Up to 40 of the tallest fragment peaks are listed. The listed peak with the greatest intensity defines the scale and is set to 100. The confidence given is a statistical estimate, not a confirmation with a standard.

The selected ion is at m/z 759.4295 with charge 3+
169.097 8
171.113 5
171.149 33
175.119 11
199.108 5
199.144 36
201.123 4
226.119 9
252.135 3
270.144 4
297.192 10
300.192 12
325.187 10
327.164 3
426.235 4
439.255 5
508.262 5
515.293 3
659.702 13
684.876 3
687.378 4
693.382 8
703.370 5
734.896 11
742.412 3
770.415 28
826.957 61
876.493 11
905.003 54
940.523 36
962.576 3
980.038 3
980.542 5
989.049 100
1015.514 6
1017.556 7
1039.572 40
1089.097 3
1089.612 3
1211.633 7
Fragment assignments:
mz,ion
175.12,y1
515.29,y5
703.37,y7
1015.51,y10
508.26,y10²⁺
1211.63,y12
734.90,y14²⁺
770.42,y15²⁺
826.96,y16²⁺
876.49,y17²⁺
905.00,y18²⁺
940.52,y19²⁺
989.05,y20²⁺
659.70,y20³⁺
1039.57,y21²⁺
693.38,y21³⁺
1089.10,y22²⁺
199.14,b2
300.19,b3
980.04,y20-H2O²⁺
980.54,y20-NH3²⁺
171.15,a2
169.10,internal PA
171.11,internal TP-CO
199.11,internal TP
201.12,internal VT
226.12,internal PAG
252.14,internal TPA-H2O
270.14,internal TPA
325.19,internal PAGV
327.16,internal TPAG
First choice: VVTPAGVLATRPVPSQSTGPSVR
Probability: 0.99
Other contenders: none
Formula: C99H170N30O31
Theoretical neutral mass: 2275.2648 Da
Intensity explained: 93%
Organism: Frankia alni
Precursor neutral mass: 2275.267 Da

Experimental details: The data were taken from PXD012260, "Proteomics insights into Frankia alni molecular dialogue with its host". The origin of the sample is Frankia alni ACN14a. Conditions of this sample: strain: ACN14a. Proteins were digested with trypsin. Instrument: Q Exactive.